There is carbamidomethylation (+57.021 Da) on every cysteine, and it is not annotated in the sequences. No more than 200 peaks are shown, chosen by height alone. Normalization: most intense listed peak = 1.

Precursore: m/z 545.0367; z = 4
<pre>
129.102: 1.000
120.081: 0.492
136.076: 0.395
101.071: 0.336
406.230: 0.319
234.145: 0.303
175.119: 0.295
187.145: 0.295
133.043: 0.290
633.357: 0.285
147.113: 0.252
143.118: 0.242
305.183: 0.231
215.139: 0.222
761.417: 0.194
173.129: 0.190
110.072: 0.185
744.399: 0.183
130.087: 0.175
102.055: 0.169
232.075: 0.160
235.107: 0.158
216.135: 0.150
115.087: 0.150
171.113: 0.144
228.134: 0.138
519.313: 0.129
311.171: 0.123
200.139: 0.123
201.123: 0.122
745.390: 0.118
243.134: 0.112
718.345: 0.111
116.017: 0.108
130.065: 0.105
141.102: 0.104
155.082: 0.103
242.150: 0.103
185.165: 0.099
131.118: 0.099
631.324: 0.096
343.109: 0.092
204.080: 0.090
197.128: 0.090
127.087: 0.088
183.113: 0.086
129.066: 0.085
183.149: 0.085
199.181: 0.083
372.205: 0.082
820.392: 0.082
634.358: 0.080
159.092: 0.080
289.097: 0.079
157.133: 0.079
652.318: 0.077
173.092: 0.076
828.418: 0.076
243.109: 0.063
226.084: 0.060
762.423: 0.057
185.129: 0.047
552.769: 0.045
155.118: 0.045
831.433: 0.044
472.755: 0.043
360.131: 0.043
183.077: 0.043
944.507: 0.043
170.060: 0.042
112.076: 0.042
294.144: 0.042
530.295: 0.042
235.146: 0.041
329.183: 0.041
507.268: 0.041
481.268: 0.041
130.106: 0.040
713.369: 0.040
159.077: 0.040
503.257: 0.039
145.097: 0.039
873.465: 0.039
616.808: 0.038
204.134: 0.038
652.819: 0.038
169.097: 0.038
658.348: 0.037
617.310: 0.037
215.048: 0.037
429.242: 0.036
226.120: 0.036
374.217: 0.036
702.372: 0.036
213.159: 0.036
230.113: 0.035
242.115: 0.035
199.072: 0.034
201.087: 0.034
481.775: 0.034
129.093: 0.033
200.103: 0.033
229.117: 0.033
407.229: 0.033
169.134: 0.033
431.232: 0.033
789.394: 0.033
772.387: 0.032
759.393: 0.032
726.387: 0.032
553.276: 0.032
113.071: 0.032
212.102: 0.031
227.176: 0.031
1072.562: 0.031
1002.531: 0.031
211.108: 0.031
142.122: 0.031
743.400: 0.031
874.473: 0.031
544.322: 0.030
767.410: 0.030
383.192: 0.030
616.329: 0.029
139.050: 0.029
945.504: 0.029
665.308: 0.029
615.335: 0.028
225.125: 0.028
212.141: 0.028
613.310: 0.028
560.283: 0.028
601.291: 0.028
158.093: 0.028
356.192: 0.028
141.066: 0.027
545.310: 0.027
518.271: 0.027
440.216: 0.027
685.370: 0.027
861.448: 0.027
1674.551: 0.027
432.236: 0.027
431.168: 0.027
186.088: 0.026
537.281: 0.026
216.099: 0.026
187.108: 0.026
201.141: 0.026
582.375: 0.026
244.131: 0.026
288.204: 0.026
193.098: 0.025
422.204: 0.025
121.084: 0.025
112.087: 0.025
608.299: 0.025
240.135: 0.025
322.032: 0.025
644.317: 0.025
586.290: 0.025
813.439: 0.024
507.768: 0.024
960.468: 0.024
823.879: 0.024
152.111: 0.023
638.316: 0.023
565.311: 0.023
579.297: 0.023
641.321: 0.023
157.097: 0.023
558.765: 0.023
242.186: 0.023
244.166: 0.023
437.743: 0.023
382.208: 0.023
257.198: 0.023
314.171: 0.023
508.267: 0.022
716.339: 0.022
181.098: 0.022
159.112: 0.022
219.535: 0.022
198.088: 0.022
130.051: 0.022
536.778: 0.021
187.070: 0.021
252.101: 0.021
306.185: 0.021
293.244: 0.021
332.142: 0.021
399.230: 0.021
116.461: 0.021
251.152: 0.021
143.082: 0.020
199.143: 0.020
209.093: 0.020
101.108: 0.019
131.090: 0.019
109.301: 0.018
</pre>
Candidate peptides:
* SKKDATLEACAGALQNLTASK (0.99)
Formula: C90H157N27O33S | Calculated mass: 2176.1158 Da | Error: +0.9 ppm | Intensity explained: 36% | Backbone bonds with an ion: 14 of 20 | From protein: Plakophilin-1 (PKP1, Q13835)
Assignments:
- 101.071: imm(Q)
- 101.108: imm(K)
- 102.055: imm(E)
- 129.102: y1-H2O
- 130.087: y1-NH3
- 131.090: y1-NH3+i
- 133.043: imm(C(cam))
- 147.113: y1
- 200.103: AGA internal
- 216.135: b2
- 234.145: y2
- 235.146: y2+i
- 242.150: GAL internal
- 251.152: y5-H2O^2
- 289.097: CAG internal
- 305.183: y3
- 306.185: y3+i
- 311.171: NLT-H2O internal
- 314.171: LEA internal
- 329.183: NLT internal
- 356.192: LQN internal
- 360.131: ACAG internal
- 372.205: y7-H2O^2
- 406.230: y4
- 429.242: y8-NH3^2
- 472.755: b9^2
- 519.313: y5
- 530.295: b5
- 552.769: b10^2
- 616.329: y6-NH3
- 616.808: b12^2
- 617.310: b12^2+i
- 633.357: y6
- 634.358: y6+i
- 644.317: y13-NH3^2
- 652.318: b13^2
- 652.819: b13^2+i
- 743.400: y7-H2O
- 761.417: y7
- 762.423: y7+i
- 873.465: b8
- 874.473: b8+i
- 944.507: b9
- 945.504: b9+i

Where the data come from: Sample organism: Homo sapiens. Nuclear protein extraction from stimulated PBMCs, tryptic digestion, LC-MS/MS on a Q Exactive high-resolution mass spectrometer. Conditions of this sample: material: peripheral blood mononuclear cells; treatment: inflammatory stimulation; extract: nuclear proteins; method: Q Exactive LC-MS/MS. Proteolytic enzyme: trypsin. The data were collected using HCD fragmentation.